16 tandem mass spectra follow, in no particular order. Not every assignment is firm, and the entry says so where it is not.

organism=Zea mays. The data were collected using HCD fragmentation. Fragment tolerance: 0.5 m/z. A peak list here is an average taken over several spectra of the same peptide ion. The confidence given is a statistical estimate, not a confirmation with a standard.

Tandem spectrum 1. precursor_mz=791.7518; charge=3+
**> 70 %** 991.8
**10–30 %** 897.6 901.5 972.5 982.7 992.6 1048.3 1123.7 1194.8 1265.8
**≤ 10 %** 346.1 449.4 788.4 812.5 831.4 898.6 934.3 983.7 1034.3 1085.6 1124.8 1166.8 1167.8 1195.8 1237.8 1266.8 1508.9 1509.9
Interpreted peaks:
* 831.4 = y(16) 2+
* 897.6 = b(10)
* 449.4 = b(10) 2+
* 1123.7 = b(12) +LL
* 1194.8 = b(13) +A
* 1265.8 = b(14) +A
* 1508.9 = b(17) +GGE
* 934.3 = b(20) 2+ +KDD
* 991.8 = b(21) 2+ +D
* 1048.3 = b(22) 2+ +I
* 1166.8 = a(13)
* 1237.8 = a(14)
* 982.7 = b(21)-H2O 2+ or a(11)
* 898.6 = b(10) iso1
* 1124.8 = b(12) iso1
* 1195.8 = b(13) iso1
* 1266.8 = b(14) iso1
* 1509.9 = b(17) iso1
Sequence: RGISVGAAANLLAAGGEKDDDIIF (prob. 90%)
Chemical formula: C103H169N29O35
Theoretical neutral mass: 2372.2336 Da

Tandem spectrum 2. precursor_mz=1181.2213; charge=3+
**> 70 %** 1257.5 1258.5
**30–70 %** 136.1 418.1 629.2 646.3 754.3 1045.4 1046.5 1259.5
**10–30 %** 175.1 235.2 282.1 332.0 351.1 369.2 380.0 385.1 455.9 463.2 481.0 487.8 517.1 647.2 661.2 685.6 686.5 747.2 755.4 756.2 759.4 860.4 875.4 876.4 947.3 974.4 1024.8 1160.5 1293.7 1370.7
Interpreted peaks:
* 175.1 = y(1) +R
* 418.1 = y(4) +GAD
* 517.1 = y(5) +V
* 646.3 = y(6) +E
* 759.4 = y(7) +I
* 860.4 = y(8) +T
* 1160.5 = y(11) +DGQ
* 1257.5 = y(12) +P
* 1370.7 = y(13) +L
* 1024.8 = y(19) 2+
* 974.4 = b(9)
* 487.8 = b(9) 2+
* 385.1 = a(4)
* 629.2 = y(12) 2+ or y(6)-NH3
* 875.4 = b(8) or y(16) 2+
* 1045.4 = b(10) or y(10)
* 136.1 = immonium Y
* 647.2 = y(6) iso1
* 1258.5 = y(12) iso1
Sequence: VPDTAFDEVAYAN[Deamidated]VPTTSYELPDGQTIEVGADR (prob. 90%)
Chemical formula: C155H233N37O58
Theoretical neutral mass: 3540.6420 Da

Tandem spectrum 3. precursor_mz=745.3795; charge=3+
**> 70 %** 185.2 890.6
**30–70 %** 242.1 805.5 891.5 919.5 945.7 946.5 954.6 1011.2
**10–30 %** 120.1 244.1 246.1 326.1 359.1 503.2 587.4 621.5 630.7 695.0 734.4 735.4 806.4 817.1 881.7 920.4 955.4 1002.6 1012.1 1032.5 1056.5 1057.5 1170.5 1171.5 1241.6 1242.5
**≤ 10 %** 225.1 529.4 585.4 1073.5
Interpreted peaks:
* 246.1 = y(2) +AR
* 359.1 = y(3) +L
* 587.4 = y(5) +DL
* 734.4 = y(6) +F
* 805.5 = y(7) +A
* 919.5 = y(8) +N
* 1056.5 = y(9) +H
* 1170.5 = y(10) +N
* 1241.6 = y(11) +A
* 621.5 = y(11) 2+
* 695.0 = y(12) 2+ +F
* 817.1 = y(14) 2+ +ED
* 890.6 = y(15) 2+ +F
* 954.6 = y(16) 2+ +Q[Deamidated]
* 1011.2 = y(17) 2+ +I
* 326.1 = b(3) +VLI
* 1002.6 = y(17)-H2O 2+
* 185.2 = a(2)
* 120.1 = immonium F
* 735.4 = y(6) iso1
* 806.4 = y(7) iso1
* 920.4 = y(8) iso1
* 1057.5 = y(9) iso1
* 1171.5 = y(10) iso1
* 1242.5 = y(11) iso1
Sequence: VLIQ[Deamidated]FEDFANHNAFDLLAR (prob. 60%); else VLIQFEDFANHN[Deamidated]AFDLLAR (prob. 30%); else VLIQFEDFAN[Deamidated]HNAFDLLAR (prob. 5%)

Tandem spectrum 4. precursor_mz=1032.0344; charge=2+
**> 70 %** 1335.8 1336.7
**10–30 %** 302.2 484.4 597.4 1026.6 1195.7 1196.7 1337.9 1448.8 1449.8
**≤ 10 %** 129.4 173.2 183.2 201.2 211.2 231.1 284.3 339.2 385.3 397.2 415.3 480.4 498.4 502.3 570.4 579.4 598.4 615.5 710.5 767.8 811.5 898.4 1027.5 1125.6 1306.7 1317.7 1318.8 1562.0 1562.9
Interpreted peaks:
* 811.5 = y(9)
* 898.4 = y(10) +S
* 1026.6 = y(11) +Q
* 1125.6 = y(12) +V
* 1335.8 = y(14) +PL
* 1448.8 = y(15) +L
* 1562.0 = y(16) +L
* 201.2 = b(2) +TV
* 302.2 = b(3) +T
* 502.3 = b(5) +EA
* 615.5 = b(6) +L
* 1317.7 = y(14)-H2O
* 183.2 = b(2)-H2O
* 284.3 = b(3)-H2O
* 484.4 = b(5)-H2O
* 597.4 = b(6)-H2O
* 710.5 = b(7)-H2O
* 173.2 = a(2)
* 1027.5 = y(11) iso1
* 1336.7 = y(14) iso1
* 1449.8 = y(15) iso1
* 1562.9 = y(16) iso1
Sequence: TVTEALLPLVQSSSSSSSGGR (prob. 90%)
Chemical formula: C85H147N25O34
Theoretical neutral mass: 2062.0542 Da

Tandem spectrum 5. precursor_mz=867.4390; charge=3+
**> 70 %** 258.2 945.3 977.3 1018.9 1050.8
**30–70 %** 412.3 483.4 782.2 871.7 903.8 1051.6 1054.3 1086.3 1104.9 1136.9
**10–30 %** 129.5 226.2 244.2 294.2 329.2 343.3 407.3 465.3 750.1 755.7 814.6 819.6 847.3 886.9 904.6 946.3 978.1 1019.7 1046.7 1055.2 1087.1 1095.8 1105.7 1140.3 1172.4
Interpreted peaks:
* 294.2 = y(2) +M[Oxidation]K
* 407.3 = y(3) +L
* 1046.7 = y(9)
* 782.2 = y(14) 2+
* 903.8 = y(16) 2+ +NE
* 977.3 = y(17) 2+ +F
* 1050.8 = y(18) 2+ +F
* 1086.3 = y(19) 2+ +A
* 1136.9 = y(20) 2+ +T
* 1172.4 = y(21) 2+ +A
* 258.2 = b(3) +SGL
* 329.2 = b(4) +A
* 412.3 = b(5)-H2O
* 483.4 = b(6)-H2O
* 819.6 = y(7) or y(22) 3+
Sequence: SGLATAFFNESNTTLARPLSDLM[Oxidation]K (prob. 90%)
Chemical formula: C113H182N30O38S
Theoretical neutral mass: 2599.2952 Da

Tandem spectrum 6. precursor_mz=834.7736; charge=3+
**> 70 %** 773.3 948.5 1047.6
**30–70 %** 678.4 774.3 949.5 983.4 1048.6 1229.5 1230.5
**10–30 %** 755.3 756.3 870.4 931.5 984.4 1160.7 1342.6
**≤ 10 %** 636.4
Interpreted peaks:
* 678.4 = y(6)
* 948.5 = y(9) +GNV
* 1047.6 = y(10) +V
* 1160.7 = y(11) +L
* 773.3 = b(7)
* 870.4 = b(8) +P
* 983.4 = b(9) +L
* 1229.5 = b(11) +MD
* 1342.6 = b(12) +L
* 931.5 = y(9)-NH3
* 755.3 = b(7)-H2O
* 774.3 = b(7) iso1
* 949.5 = y(9) iso1
* 984.4 = b(9) iso1
* 1048.6 = y(10) iso1
* 1230.5 = b(11) iso1
Sequence: TGNHTFDPLMDLLVGNVGLIFTK (prob. 90%)
Chemical formula: C114H180N28O33S
Theoretical neutral mass: 2501.2988 Da
Protein's organism: Zea mays

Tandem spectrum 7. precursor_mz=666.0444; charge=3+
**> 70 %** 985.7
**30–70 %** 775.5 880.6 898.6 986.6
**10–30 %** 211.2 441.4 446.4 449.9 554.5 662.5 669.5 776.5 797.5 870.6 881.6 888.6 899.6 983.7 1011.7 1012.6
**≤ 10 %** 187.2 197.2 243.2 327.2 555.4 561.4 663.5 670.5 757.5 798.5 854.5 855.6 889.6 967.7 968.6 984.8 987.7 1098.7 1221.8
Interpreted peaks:
* 446.4 = y(4)
* 561.4 = y(5) +D
* 662.5 = y(6) +T
* 775.5 = y(7) +L
* 888.6 = y(8) +L
* 985.7 = y(9) +P
* 1098.7 = y(10) +L
* 327.2 = b(3) +RGL
* 554.5 = b(5) +LN
* 669.5 = b(6) +D
* 797.5 = b(7) +Q
* 898.6 = b(8) +T
* 449.9 = b(8) 2+
* 1011.7 = b(9) +L
* 1221.8 = b(11) +PL
* 757.5 = y(7)-H2O
* 967.7 = y(9)-H2O
* 197.2 = b(2)-NH3
* 880.6 = b(8)-H2O
* 983.7 = a(9)
* 870.6 = y(8)-H2O or a(8)
* 555.4 = b(5) iso1
* 663.5 = y(6) iso1
* 670.5 = b(6) iso1
* 776.5 = y(7) iso1
* 798.5 = b(7) iso1
* 889.6 = y(8) iso1
* 899.6 = b(8) iso1
* 986.6 = y(9) iso1
* 1012.6 = b(9) iso1
Sequence: RGLLNDQTLPLLTDSALR (prob. 99%)
Chemical formula: C86H150N26O28
Theoretical neutral mass: 1995.1113 Da

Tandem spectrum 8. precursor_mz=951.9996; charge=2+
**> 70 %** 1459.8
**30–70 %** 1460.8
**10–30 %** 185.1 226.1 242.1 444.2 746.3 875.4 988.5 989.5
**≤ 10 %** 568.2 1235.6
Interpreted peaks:
* 746.3 = y(7)
* 875.4 = y(8) +E
* 988.5 = y(9) +L
* 1459.8 = y(13)
* 444.2 = b(4)
* 185.1 = b(2)-H2O
* 989.5 = y(9) iso1
* 1460.8 = y(13) iso1
Sequence: TTQIPQFVLETEGLGNR (prob. 90%)
Chemical formula: C83H135N23O28
Theoretical neutral mass: 1901.9847 Da

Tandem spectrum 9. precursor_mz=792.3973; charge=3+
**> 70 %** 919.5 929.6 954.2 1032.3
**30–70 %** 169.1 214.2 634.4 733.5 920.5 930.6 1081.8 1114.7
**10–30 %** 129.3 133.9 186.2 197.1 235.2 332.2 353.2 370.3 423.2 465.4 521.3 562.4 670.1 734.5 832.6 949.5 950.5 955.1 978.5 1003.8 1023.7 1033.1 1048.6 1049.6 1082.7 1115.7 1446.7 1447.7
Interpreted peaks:
* 521.3 = y(4)
* 634.4 = y(5) +L
* 733.5 = y(6) +V
* 832.6 = y(7) +V
* 929.6 = y(8) +P
* 465.4 = y(8) 2+
* 1114.7 = y(10) +GQ
* 954.2 = y(17) 2+
* 1003.8 = y(18) 2+ +V
* 1032.3 = y(19) 2+ +G
* 1081.8 = y(20) 2+ +V
* 214.2 = b(2) +VN
* 370.3 = b(4) +VG
* 1446.7 = b(14)
* 197.1 = b(2)-NH3
* 353.2 = b(4)-NH3
* 186.2 = a(2)
* 734.5 = y(6) iso1
* 930.6 = y(8) iso1
* 1115.7 = y(10) iso1
* 1447.7 = b(14) iso1
Sequence: VNVGVGAYRDDN[Deamidated]GQPVVLSC[Carbamidomethyl]VR (prob. 80%); else VNVGVGAYRDDNGQ[Deamidated]PVVLSC[Carbamidomethyl]VR (prob. 5%)

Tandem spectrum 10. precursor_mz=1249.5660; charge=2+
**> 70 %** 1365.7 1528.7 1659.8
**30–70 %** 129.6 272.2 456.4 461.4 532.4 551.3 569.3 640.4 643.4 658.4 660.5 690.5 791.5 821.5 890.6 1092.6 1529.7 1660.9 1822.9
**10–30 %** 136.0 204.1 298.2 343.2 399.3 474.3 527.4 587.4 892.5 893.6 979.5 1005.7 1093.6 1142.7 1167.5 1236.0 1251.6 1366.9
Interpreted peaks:
* 461.4 = y(5)
* 532.4 = y(6) +A
* 660.5 = y(7) +Q
* 791.5 = y(8) +M
* 890.6 = y(9) +V
* 1005.7 = y(10) +D
* 1092.6 = y(11) +S
* 1365.7 = y(14) +DGT
* 1528.7 = y(15) +Y
* 1659.8 = y(16) +M
* 1822.9 = y(17) +Y
* 272.2 = b(3) +SAL
* 587.4 = b(6)-H2O
* 658.4 = b(7)-H2O
* 821.5 = b(8)-H2O
* 136.0 = immonium Y
* 1093.6 = y(11) iso1
* 1366.9 = y(14) iso1
* 1529.7 = y(15) iso1
* 1660.9 = y(16) iso1
Sequence: SALMTTAYMYDGTSDVMQAGGTVK (prob. 99%)
Chemical formula: C105H168N26O38S3
Theoretical neutral mass: 2497.1175 Da

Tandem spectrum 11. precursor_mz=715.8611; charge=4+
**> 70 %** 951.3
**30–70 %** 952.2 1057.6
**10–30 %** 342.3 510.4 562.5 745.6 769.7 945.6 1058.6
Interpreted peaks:
* 510.4 = y(4)
* 951.3 = y(16) 2+
* 562.5 = a(5)
* 1057.6 = y(9) or b(9)
Sequence: TFNQVEIKPEM[Oxidation]IGHYLAEFSISYK (prob. 60%); else something else (prob. 40%)

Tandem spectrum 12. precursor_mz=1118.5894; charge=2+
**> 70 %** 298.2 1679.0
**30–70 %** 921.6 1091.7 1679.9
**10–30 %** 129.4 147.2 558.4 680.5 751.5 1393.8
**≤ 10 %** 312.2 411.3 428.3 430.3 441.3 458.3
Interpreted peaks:
* 147.2 = y(1) +K
* 680.5 = y(6)
* 751.5 = y(7) +A
* 921.6 = y(9) +GL
* 1091.7 = y(11) +GI
* 1393.8 = y(14) +GNM
* 1679.0 = y(17) +PTS
* 558.4 = b(5)
* 298.2 = b(3)-H2O
* 411.3 = b(4)-H2O
* 1679.9 = y(17) iso1
Sequence: TTLIEPTSGNMGIGLAFMAALK (prob. 90%)
Chemical formula: C99H166N24O30S2
Theoretical neutral mass: 2235.1643 Da

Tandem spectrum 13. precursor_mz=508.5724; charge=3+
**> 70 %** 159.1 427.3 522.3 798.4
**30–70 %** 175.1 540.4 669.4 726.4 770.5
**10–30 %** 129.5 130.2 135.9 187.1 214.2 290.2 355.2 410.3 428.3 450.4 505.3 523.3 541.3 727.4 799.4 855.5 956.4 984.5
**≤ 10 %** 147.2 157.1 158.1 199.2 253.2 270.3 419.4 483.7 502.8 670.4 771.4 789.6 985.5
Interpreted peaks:
* 175.1 = y(1) +R
* 290.2 = y(2) +D
* 427.3 = y(3) +H
* 214.2 = y(3) 2+
* 540.4 = y(4) +L
* 726.4 = y(5) +W
* 855.5 = y(6) +E
* 522.3 = b(4)
* 669.4 = b(5) +F
* 798.4 = b(6) +E
* 984.5 = b(7) +W
* 157.1 = y(1)-H2O
* 158.1 = y(1)-NH3
* 410.3 = y(3)-NH3
* 419.4 = y(6)-H2O 2+
* 505.3 = b(4)-NH3
* 483.7 = b(7)-H2O 2+
* 502.8 = parent-H2O 3+
* 159.1 = immonium W
* 541.3 = y(4) iso1
* 670.4 = b(5) iso1
* 727.4 = y(5) iso1
* 799.4 = b(6) iso1
* 985.5 = b(7) iso1
Sequence: RYSDFEWLHDR (prob. 99%)
Chemical formula: C69H94N20O20
Theoretical neutral mass: 1522.6953 Da

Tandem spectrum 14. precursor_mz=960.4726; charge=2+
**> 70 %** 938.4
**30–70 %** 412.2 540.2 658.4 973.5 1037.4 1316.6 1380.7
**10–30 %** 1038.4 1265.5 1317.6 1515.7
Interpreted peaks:
* 938.4 = y(8)
* 1037.4 = y(9) +V
* 1265.5 = y(11) +DL
* 1380.7 = y(12) +D
* 412.2 = b(4)
* 540.2 = b(5) +Q
* 1038.4 = y(9) iso1
Sequence: VLQAQDDLVTDM[Oxidation]LESAR (prob. 90%)
Chemical formula: C79H134N22O31S
Theoretical neutral mass: 1918.9306 Da

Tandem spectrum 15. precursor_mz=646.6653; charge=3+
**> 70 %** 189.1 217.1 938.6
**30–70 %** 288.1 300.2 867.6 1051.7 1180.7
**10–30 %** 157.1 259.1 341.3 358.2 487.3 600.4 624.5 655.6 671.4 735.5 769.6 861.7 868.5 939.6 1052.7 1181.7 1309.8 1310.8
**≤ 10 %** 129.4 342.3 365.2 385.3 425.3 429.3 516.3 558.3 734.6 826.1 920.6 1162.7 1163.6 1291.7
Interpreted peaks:
* 341.3 = y(3) +GHK
* 624.5 = y(6) +LGL
* 867.6 = y(8) +DQ
* 938.6 = y(9) +A
* 1051.7 = y(10) +L
* 1180.7 = y(11) +E
* 1309.8 = y(12) +E
* 655.6 = y(12) 2+
* 769.6 = y(14) 2+ +DI
* 826.1 = y(15) 2+ +L
* 861.7 = y(16) 2+ +A
* 217.1 = b(2) +SE
* 288.1 = b(3) +A
* 516.3 = b(5) +LD
* 735.5 = y(7)-NH3
* 920.6 = y(9)-H2O
* 1162.7 = y(11)-H2O
* 1291.7 = y(12)-H2O
* 189.1 = a(2)
* 868.5 = y(8) iso1
* 939.6 = y(9) iso1
* 1052.7 = y(10) iso1
* 1181.7 = y(11) iso1
* 1310.8 = y(12) iso1
Sequence: SEALDIEELADQLGLGHK (prob. 99%)
Chemical formula: C83H136N22O31
Theoretical neutral mass: 1936.9742 Da

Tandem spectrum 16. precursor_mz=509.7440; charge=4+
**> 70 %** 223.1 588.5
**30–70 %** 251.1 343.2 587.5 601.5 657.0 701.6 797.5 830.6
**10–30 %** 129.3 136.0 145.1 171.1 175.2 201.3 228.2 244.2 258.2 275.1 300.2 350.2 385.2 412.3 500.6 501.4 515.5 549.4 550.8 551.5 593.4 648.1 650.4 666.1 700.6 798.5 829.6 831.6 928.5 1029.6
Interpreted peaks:
* 275.1 = y(2) +QK
* 412.3 = y(3) +H
* 549.4 = y(4) +H
* 650.4 = y(5) +T
* 797.5 = y(6) +F
* 928.5 = y(7) +M
* 1029.6 = y(8) +T
* 515.5 = y(8) 2+
* 550.8 = y(9) 2+ +A
* 601.5 = y(10) 2+ +T
* 666.1 = y(11) 2+ +E
* 251.1 = b(2) +SY
* 350.2 = b(3) +V
* 593.4 = b(5) +QD
* 258.2 = y(2)-NH3
* 657.0 = y(11)-H2O 2+
* 223.1 = a(2)
* 136.0 = immonium Y
* 798.5 = y(6) iso1
Sequence: SYVQDIETATMFTHHQK (prob. 99%)
Chemical formula: C89H134N24O29S
Theoretical neutral mass: 2034.9469 Da